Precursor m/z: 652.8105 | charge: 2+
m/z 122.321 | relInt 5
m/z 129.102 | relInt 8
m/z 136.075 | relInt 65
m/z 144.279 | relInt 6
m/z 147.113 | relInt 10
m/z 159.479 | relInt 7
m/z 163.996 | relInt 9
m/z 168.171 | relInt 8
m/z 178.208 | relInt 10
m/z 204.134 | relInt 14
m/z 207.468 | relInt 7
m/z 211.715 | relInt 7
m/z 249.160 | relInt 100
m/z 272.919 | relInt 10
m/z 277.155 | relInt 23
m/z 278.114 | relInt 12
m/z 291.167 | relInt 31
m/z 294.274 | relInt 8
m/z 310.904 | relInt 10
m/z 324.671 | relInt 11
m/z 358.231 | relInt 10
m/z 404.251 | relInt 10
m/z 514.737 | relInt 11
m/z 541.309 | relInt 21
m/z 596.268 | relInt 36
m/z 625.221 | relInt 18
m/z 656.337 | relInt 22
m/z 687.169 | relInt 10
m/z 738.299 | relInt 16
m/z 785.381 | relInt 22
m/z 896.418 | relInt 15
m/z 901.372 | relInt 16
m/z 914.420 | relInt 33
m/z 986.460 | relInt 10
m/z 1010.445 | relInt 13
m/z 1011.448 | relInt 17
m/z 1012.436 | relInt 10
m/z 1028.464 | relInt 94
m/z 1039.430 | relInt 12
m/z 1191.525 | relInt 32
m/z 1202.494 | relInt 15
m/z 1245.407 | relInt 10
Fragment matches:
147.113  y1
204.134  y2
291.167  y3
404.251  y4
541.309  y5
656.337  y6
785.381  y7
914.420  y8
1028.464  y9
514.737  y9 2+
1191.525  y10
596.268  y10 2+
277.155  b2
901.372  b7
129.102  y1-H2O
896.418  y8-H2O
1010.445  y9-H2O
249.160  a2
278.114  internal YN
136.075  imm. Y
Match: IYNEEDHISGK
How sure: very strong
Next best: n/a
PTMs: none | Monoisotopic mass: 1303.6044 Da | Error: +1.5 ppm | Share of listed intensity explained: 72% | Backbone bonds with an ion: 10 of 10 | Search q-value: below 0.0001 | Species: Flavobacterium johnsoniae | Precursor neutral mass: 1303.606 Da

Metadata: Species sampled: Flavobacterium johnsoniae UW101. Recorded for this sample: strain: UW101; extract: SDS-PAGE gel bands, trypsin digest. Protease: trypsin. Note that the instrument was Orbitrap Fusion Lumos.